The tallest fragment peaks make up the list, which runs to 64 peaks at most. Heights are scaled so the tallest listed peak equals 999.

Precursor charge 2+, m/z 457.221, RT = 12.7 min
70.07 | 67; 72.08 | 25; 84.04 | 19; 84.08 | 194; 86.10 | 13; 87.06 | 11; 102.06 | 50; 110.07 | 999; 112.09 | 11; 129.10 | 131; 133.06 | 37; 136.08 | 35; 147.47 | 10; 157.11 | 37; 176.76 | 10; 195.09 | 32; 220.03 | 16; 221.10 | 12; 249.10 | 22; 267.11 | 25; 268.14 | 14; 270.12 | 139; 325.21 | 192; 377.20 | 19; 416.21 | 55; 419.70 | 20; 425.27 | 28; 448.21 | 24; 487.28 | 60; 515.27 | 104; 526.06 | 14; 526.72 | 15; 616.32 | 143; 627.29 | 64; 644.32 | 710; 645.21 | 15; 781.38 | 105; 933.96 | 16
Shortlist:
1) RQMVEHGG 0.99
Mods: none
Molecular formula: C36H60N14O12S
Matched intensity: 76%
Bonds covered: 5 of 7
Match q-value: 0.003
Protein: Cytoplasmic dynein 1 heavy chain 1 (DYNC1H1, Q14204)
Organism: Homo sapiens
Measured neutral mass: 912.427 Da
Stretches of unproven order: R1-M3
Peaks accounted for: y2 (133.06), y3 (270.12), b3 (416.21), b4 (515.27), b5 (644.32), b6 (781.38), b7 2+ (419.70), b2-NH3 (268.14), b5-NH3 (627.29), a4 (487.28), a5 (616.32), p-H2O 2+ (448.21), internal HG (195.09), internal EH-H2O (249.10), internal EH (267.11), immonium V (72.08), immonium E-H2O (84.04), immonium E (102.06), immonium H (110.07), immonium R-NH3 (112.09)

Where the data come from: Sample from Homo sapiens. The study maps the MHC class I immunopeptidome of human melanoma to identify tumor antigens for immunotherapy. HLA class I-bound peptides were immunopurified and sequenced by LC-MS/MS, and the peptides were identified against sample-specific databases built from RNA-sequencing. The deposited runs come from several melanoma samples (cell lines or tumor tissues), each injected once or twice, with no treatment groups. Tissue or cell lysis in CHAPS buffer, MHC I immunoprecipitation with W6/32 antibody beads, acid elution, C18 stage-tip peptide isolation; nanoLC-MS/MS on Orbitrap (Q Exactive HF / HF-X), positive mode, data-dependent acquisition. Recorded for this sample: extract: MHC class I immunoprecipitated peptides. No enzymatic digestion preceded the measurement of these peptides.